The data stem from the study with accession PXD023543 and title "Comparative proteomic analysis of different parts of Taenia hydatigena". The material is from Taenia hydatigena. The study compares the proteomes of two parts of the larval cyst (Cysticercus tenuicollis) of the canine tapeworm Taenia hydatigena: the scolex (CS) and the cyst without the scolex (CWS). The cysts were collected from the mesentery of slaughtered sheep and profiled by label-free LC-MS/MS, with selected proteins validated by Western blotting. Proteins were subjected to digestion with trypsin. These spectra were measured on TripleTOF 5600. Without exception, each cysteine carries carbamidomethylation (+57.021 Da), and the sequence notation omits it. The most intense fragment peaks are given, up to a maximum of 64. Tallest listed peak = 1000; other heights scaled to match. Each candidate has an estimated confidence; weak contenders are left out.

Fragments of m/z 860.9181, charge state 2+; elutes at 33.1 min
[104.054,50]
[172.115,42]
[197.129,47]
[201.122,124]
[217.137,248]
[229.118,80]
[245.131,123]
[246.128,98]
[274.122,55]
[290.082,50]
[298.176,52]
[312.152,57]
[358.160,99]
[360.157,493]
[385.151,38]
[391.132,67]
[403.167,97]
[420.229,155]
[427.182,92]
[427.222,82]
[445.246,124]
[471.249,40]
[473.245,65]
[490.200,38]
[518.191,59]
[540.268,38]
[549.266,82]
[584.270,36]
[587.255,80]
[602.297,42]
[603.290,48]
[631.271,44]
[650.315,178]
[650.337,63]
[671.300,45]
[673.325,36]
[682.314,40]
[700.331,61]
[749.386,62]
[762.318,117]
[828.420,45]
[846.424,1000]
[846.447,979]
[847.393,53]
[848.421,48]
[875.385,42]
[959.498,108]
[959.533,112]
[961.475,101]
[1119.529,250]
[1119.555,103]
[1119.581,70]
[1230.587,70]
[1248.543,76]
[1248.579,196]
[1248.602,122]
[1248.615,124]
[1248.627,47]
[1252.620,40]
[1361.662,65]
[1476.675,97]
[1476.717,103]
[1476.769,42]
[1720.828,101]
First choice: MLDIECIPVTECLK, secure
PTMs: only the fixed ones
Mass error: -1.7 ppm
Intensity explained: 61%
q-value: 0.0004
Observed mass: 1719.822 Da
Order taken from the database: M1-L2, C12-K14
Fragment assignments:
[104.054,50] "imm M"
[172.115,42] "?"
[197.129,47] "internal PV"
[201.122,124] "internal VT"
[217.137,248] "a2"
[229.118,80] "internal LD"
[245.131,123] "b2"
[246.128,98] "internal CI-CO"
[274.122,55] "internal CI"
[290.082,50] "internal EC"
[298.176,52] "internal PVT"
[312.152,57] "?"
[358.160,99] "internal DIE"
[360.157,493] "b3"
[385.151,38] "?"
[391.132,67] "internal TEC"
[403.167,97] "internal IEC"
[420.229,155] "y3"
[427.182,92] "?"
[427.222,82] "internal PVTE"
[445.246,124] "a4"
[471.249,40] "internal LDIE"
[473.245,65] "b4"
[490.200,38] "internal VTEC"
[518.191,59] "internal DIEC"
[540.268,38] "?"
[549.266,82] "y4"
[584.270,36] "b5-H2O"
[587.255,80] "?"
[602.297,42] "b5"
[603.290,48] "?"
[631.271,44] "?"
[650.315,178] "y5"
[650.337,63] "?"
[671.300,45] "?"
[673.325,36] "?"
[682.314,40] "?"
[700.331,61] "internal PVTECL"
[749.386,62] "y6"
[762.318,117] "b6"
[828.420,45] "y7-H2O"
[846.424,1000] "?"
[846.447,979] "y7"
[847.393,53] "?"
[848.421,48] "?"
[875.385,42] "b7"
[959.498,108] "?"
[959.533,112] "y8"
[961.475,101] "?"
[1119.529,250] "?"
[1119.555,103] "y9"
[1119.581,70] "?"
[1230.587,70] "y10-H2O"
[1248.543,76] "?"
[1248.579,196] "?"
[1248.602,122] "y10"
[1248.615,124] "?"
[1248.627,47] "?"
[1252.620,40] "?"
[1361.662,65] "y11"
[1476.675,97] "?"
[1476.717,103] "y12"
[1476.769,42] "?"
[1720.828,101] "p"